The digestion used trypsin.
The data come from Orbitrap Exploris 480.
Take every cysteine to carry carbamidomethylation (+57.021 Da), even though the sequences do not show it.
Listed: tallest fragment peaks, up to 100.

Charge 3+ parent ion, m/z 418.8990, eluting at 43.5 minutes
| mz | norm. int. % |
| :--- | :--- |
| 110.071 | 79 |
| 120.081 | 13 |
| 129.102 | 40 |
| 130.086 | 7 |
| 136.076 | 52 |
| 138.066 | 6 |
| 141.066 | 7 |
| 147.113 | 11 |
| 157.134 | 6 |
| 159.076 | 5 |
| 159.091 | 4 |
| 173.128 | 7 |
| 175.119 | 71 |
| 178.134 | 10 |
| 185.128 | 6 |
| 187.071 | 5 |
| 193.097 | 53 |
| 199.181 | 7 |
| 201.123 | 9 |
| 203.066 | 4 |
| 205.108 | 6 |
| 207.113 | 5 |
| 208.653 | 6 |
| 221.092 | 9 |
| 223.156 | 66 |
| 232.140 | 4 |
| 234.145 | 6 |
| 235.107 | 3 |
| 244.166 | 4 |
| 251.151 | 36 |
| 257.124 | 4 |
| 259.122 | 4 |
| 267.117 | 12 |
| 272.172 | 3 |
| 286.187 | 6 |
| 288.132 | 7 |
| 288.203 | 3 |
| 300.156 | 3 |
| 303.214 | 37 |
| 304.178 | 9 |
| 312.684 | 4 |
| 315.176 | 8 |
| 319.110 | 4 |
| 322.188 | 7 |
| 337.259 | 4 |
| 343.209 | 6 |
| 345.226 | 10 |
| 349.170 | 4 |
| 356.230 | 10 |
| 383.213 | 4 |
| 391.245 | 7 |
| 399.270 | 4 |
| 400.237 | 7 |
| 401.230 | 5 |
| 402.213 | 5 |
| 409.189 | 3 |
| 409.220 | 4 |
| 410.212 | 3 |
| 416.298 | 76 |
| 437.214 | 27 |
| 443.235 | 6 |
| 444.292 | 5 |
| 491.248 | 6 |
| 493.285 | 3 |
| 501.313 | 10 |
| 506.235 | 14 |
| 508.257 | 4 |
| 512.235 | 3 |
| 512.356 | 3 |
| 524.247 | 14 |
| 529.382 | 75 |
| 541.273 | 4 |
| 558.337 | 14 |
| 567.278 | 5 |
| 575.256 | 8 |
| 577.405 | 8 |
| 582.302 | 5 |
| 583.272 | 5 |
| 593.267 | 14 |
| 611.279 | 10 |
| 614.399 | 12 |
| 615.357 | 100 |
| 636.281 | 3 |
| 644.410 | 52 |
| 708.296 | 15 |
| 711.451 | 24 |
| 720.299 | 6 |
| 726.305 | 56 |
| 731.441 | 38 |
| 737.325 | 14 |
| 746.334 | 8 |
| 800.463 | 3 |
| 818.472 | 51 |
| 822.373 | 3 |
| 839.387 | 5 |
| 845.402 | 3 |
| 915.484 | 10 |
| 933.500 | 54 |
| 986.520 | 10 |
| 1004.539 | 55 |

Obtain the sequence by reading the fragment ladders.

The precursor, m/z 418.8990 with charge state 3+, has neutral mass 1253.675 Da.

Stepping through the y ions from the C-terminus, beginning from water plus a proton (19.018):
y1 175.119: +156.101 = R
y2 303.214: +128.095 = K
y3 416.298: +113.084 = L/I
y4 529.382: +113.084 = L/I
y5 644.410: +115.028 = D
y6 731.441: +87.031 = S
y7 818.472: +87.031 = S
y8 933.500: +115.028 = D
y9 1004.539: +71.039 = A
Spacing between the final y ion and MH+: 250.14 = possibly H + L/I

The b ions, taken from the N-terminus, build up from a proton (1.007):
b2 251.151: +250.144 = possibly H + L/I
b3 322.188: +71.037 = A
b4 437.214: +115.026 = D
b5 524.247: +87.033 = S
b6 611.279: +87.032 = S
b7 726.305: +115.026 = D
b8 839.387: +113.082 = L/I
(MH+ - H2O) less the final b ion: 397.28 = a gap, left open

Reading, N- to C-terminus: {250.144}ADSSDLLKR (unresolved stretches are given as masses). Any L could be I.

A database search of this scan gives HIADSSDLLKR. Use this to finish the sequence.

250.144: HI, 250.143 by calculation
The peptide's calculated mass is 1253.673 Da.

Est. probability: 99%
Assigned peaks: [(110.071, "imm(H)"), (157.134, "internal-IA-CO"), (159.076, "internal-AD-CO"), (175.119, "y1"), (185.128, "internal-IA"), (187.071, "internal-AD"), (203.066, "internal-DS"), (208.653, "y3²⁺"), (223.156, "a2"), (251.151, "b2"), (286.187, "y2-NH3"), (300.156, "internal-IAD"), (303.214, "y2"), (304.178, "b3-H2O"), (322.188, "b3"), (399.270, "y3-NH3"), (401.230, "y7-NH3²⁺"), (409.220, "a4"), (416.298, "y3"), (437.214, "b4"), (506.235, "b5-H2O"), (512.356, "y4-NH3"), (524.247, "b5"), (529.382, "y4"), (593.267, "b6-H2O"), (611.279, "b6"), (644.410, "y5"), (708.296, "b7-H2O"), (726.305, "b7"), (731.441, "y6"), (800.463, "y7-H2O"), (818.472, "y7"), (839.387, "b8"), (915.484, "y8-H2O"), (933.500, "y8"), (986.520, "y9-H2O"), (1004.539, "y9")]